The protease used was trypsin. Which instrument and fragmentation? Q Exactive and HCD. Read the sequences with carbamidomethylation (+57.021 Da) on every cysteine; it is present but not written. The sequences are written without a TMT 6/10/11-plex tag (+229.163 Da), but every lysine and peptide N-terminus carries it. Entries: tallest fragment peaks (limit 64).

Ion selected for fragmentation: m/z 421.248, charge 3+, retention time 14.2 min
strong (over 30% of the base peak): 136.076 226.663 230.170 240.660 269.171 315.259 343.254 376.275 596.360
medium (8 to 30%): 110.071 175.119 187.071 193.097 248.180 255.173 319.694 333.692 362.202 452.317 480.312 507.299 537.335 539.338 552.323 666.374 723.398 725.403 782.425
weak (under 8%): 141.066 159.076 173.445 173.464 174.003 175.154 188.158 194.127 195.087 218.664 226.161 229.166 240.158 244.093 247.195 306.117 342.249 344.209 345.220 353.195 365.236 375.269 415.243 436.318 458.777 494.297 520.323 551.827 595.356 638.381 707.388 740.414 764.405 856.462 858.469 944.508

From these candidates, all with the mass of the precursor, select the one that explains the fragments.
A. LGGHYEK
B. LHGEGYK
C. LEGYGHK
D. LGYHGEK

The answer is LHGEGYK, option B. Matched ions (b and y): 2 for A, 14 for B, 2 for C and 2 for D.

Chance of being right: 99%
Fragment matches: 110.07 imm(H) | 136.08 imm(Y) | 159.08 internal-GE-CO | 187.07 internal-GE | 195.09 internal-HG | 230.17 whole tag | 240.66 b2++ | 244.09 internal-GEG | 269.17 b3++ | 315.26 a1 | 333.69 b4++ | 343.25 b1 | 353.20 b5-H2O++ | 362.20 b5++ | 376.28 y1 | 415.24 prec-H2O+++ | 452.32 a2 | 480.31 b2 | 537.34 b3 | 539.34 y2 | 596.36 y3 | 638.38 a4 | 666.37 b4 | 707.39 y4-H2O | 723.40 b5 | 725.40 y4 | 782.43 y5